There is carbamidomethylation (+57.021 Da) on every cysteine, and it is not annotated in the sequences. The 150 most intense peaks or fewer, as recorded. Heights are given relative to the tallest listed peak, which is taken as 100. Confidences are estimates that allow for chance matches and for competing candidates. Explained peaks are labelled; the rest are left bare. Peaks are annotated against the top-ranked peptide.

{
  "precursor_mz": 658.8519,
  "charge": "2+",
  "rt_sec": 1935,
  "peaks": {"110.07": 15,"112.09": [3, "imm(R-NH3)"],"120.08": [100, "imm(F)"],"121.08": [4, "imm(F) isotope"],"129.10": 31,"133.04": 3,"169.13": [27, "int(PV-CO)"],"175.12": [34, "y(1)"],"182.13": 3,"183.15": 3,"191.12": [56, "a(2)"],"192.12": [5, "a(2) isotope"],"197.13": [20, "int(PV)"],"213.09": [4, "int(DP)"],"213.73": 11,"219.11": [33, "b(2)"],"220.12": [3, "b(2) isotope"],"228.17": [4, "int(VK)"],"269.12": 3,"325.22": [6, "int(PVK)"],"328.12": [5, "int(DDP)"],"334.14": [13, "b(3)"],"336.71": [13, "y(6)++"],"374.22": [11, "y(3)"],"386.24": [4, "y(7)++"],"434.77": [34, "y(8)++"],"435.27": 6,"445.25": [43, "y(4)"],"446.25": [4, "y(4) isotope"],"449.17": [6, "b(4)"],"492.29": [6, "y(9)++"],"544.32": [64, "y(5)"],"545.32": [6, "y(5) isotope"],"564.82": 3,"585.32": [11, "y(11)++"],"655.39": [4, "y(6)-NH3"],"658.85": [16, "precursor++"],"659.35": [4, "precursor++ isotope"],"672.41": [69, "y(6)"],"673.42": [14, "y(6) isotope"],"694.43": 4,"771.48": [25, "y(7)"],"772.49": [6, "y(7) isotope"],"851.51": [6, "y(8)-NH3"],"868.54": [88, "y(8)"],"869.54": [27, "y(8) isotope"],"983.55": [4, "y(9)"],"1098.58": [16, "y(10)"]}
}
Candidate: FADDPVKVAAQR
Match probability: 99%
Modified residues: none | Calculated monoisotopic mass: 1315.6884 Da | Mass error: +0.6 ppm | Matched intensity: 91% | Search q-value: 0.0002 | Protein match: Cobalamin biosynthesis protein CobW (SAMN04488557_0513, A0A1I7MVX0) | Location: 143-154

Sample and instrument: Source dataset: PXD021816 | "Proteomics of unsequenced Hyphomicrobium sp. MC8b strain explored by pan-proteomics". The sample was prepared from Hyphomicrobium sp. MC8b. The sample: strain: MC8b; material: cells; medium: mineral minimal medium; time: exponential phase; genome: PRJEB40967. The peptides result from digestion with trypsin. Data acquired on Q Exactive HF.